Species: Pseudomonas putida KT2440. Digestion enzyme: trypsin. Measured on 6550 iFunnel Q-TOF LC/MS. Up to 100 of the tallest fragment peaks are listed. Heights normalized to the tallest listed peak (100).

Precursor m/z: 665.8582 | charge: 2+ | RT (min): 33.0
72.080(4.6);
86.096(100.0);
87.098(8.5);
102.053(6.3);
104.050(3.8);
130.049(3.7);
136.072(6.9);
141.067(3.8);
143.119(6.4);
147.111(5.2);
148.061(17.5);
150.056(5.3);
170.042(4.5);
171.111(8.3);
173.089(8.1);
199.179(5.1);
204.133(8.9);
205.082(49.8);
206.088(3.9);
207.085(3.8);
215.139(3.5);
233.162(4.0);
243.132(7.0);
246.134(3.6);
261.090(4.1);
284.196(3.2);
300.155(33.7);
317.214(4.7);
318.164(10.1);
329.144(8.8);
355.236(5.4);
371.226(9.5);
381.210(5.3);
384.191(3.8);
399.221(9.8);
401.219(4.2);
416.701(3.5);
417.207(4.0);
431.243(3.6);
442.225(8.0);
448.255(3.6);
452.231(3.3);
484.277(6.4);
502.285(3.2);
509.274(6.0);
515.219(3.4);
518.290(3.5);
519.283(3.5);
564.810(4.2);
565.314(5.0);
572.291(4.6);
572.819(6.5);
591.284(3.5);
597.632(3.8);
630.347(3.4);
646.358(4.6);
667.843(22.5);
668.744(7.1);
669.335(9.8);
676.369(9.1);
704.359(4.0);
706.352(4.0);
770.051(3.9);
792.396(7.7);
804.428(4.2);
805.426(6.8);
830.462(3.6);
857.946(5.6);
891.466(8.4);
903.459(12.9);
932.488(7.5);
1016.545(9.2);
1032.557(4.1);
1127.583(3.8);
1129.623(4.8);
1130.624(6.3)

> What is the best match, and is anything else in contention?
ADLVQQLDMLGK
Est. probability: 90%

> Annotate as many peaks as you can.
86.096 L/I immonium | 300.155 b3 | 399.221 b4 | 371.226 a4 | 676.369 y6 | 204.133 y2 | 87.098 L/I immonium isotope | 932.488 y8 | 572.819 y10++ | 509.274 b5-H2O | 381.210 b4-H2O | 147.111 y1 | 317.214 y3 | 72.080 V immonium | 804.428 y7 | 1127.583 b10 | 448.255 y4 | 630.347 y11++

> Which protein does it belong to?
Acetyl-coenzyme A carboxylase carboxyl transferase subunit alpha (accA, Q88MG4), residues 285 to 296.

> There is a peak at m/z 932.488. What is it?
m/z 932.488 corresponds to y8, i.e. the last 8 residues (QQLDMLGK), charge 1+.

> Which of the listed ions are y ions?
y1, y2, y3, y4, y6, y7, y8, y10 and y11.

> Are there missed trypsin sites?
None were missed.